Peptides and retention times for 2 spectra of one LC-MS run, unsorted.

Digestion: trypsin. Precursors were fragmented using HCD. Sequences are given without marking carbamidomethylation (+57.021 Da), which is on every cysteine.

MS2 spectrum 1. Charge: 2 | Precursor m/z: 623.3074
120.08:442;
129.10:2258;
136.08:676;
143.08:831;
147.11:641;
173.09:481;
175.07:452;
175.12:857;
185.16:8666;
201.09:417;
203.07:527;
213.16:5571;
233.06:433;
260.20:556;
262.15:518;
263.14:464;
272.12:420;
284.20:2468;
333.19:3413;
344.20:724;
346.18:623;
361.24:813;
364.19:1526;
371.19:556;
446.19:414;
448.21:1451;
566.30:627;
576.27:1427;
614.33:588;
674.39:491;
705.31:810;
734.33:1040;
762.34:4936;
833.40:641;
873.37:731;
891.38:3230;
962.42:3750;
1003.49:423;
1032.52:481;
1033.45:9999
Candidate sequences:
1. VIAAEGEQN[Deamidated]ASR [98%]
Peak identities: y10 = 1033.45; a2 = 185.16; b2 = 213.16; y7 = 762.34; y9 = 962.42; y3 = 333.19; y8 = 891.38; b3 = 284.20; y4 = 448.21; y5 = 576.27; y1 = 175.12; int(AA) = 143.08; y6 = 705.31; y8-H2O = 873.37; y2 = 262.15; int(AE-CO) = 173.09; int(AAE) = 272.12; int(AE) = 201.09; y8^2 = 446.19
RT (min): 10.0

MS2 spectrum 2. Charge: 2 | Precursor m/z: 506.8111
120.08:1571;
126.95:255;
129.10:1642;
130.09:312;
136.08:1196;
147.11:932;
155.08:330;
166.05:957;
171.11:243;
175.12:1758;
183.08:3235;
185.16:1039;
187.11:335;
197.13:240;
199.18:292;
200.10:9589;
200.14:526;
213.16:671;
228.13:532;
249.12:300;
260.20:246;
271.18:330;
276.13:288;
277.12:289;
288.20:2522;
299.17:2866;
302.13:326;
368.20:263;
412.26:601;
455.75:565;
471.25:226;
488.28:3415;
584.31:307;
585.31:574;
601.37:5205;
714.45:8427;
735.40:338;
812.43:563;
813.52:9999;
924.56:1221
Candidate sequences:
1. AQVLIAEIR [99%]
Peak identities: y7 = 813.52; b2 = 200.10; y6 = 714.45; y5 = 601.37; y4 = 488.28; b2-NH3 = 183.08; b3 = 299.17; y2 = 288.20; y1 = 175.12; y8-NH3 = 924.56; int(VL-CO) = 185.16; int(VL) = 213.16; b4 = 412.26; int(QV) = 228.13; int(QV-CO) = 200.14; a3 = 271.18; y4-NH3 = 471.25
RT (min): 34.5